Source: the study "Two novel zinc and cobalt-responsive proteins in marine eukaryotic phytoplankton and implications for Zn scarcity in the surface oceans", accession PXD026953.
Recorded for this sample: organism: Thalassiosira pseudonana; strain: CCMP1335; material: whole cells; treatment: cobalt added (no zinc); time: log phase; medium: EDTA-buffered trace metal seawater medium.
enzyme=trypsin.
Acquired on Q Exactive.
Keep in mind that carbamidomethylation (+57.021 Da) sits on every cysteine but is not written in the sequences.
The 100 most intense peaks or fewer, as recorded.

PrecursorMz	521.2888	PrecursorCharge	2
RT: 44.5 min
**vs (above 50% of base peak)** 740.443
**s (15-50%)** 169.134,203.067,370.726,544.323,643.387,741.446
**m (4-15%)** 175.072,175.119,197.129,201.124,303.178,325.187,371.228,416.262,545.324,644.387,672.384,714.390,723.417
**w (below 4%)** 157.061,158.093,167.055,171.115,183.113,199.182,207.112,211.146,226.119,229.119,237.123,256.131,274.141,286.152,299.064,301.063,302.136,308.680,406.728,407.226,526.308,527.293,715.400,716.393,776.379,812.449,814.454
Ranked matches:
1) SDVPVQIQR, probability 0.99
PTMs: none
Formula: C44H76N14O15
Backbone bonds with an ion: 7 of 8
Protein match: Uncharacterized protein (THAPS_23510, B5YN99)
Precursor neutral mass: 1040.563 Da
Explained peaks:
- 158.093: y1-NH3
- 169.134: internal VP-CO
- 175.072: a2
- 175.119: y1
- 197.129: internal VP
- 203.067: b2
- 274.141: a3
- 286.152: y2-NH3
- 302.136: b3
- 303.178: y2
- 325.187: internal PVQ
- 370.726: y6^2
- 371.228: y6^2 isotope
- 416.262: y3
- 526.308: y4-H2O
- 527.293: y4-NH3
- 544.323: y4
- 545.324: y4 isotope
- 643.387: y5
- 644.387: y5 isotope
- 723.417: y6-NH3
- 740.443: y6
- 741.446: y6 isotope